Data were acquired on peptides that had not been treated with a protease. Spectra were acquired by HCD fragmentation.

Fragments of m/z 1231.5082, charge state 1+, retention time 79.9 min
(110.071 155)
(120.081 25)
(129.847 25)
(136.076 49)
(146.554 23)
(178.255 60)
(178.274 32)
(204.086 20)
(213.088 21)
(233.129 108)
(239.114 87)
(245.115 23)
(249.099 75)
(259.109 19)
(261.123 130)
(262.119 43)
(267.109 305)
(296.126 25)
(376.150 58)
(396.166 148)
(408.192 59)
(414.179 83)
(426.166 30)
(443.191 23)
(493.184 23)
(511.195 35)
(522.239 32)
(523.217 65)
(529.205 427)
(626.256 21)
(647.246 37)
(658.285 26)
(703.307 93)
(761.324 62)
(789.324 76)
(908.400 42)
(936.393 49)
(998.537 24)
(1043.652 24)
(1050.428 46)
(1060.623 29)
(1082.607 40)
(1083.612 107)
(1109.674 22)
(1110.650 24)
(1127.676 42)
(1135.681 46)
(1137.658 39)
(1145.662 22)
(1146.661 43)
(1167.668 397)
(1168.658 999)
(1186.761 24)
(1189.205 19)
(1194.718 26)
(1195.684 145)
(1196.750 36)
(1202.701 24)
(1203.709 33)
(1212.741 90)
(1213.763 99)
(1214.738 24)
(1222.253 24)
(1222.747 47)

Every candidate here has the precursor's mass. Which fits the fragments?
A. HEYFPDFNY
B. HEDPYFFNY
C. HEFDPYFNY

Answer: C

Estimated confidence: very high, 99%
Ion assignments:
- imm. H, 110.071
- imm. F, 120.081
- imm. Y, 136.076
- a2, 239.114
- b2, 267.109
- y2, 296.126
- internal DPY, 376.150
- internal PYF, 408.192
- b3, 414.179
- y3, 443.191
- b4-18, 511.195
- internal PYFN, 522.239
- internal FDPY, 523.217
- b4, 529.205
- b5, 626.256
- y5, 703.307
- a6, 761.324
- b6, 789.324
- a7, 908.400
- b7, 936.393
- b8, 1050.428